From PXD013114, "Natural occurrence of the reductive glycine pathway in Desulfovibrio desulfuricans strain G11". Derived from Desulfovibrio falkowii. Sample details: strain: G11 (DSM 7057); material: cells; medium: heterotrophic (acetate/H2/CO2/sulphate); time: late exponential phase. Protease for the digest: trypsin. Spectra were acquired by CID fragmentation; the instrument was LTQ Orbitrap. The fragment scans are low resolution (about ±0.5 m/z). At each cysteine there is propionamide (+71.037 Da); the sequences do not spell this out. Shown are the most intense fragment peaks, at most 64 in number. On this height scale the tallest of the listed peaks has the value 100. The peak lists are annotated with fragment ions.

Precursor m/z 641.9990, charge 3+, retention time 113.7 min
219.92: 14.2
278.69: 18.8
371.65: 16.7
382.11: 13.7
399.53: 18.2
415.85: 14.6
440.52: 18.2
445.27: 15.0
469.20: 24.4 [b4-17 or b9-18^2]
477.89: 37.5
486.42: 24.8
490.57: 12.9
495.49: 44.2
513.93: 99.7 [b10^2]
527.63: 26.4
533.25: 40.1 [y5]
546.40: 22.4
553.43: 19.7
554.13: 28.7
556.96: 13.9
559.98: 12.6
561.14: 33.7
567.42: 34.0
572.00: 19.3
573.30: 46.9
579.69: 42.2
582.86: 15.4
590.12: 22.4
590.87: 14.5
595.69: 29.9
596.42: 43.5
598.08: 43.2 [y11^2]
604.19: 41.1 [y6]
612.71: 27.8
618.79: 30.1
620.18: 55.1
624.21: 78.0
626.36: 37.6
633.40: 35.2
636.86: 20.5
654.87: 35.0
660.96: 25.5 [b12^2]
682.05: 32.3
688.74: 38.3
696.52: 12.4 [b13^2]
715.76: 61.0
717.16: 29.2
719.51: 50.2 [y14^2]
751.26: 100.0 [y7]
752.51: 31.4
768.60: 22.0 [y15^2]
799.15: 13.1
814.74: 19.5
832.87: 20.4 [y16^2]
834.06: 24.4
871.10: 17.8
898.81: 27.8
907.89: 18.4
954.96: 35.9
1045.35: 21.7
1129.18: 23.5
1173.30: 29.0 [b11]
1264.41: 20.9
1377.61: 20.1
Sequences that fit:
- FLKPGDAPEAFFAIDASK (prob. 0.99)
Intensity explained: 26%
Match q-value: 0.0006
Protein match: Desulfoferrodoxin (Defa_01790, A0ABQ0E4V9)
Location: 92-109
Species: Desulfovibrio falkowii
Observed mass: 1922.975 Da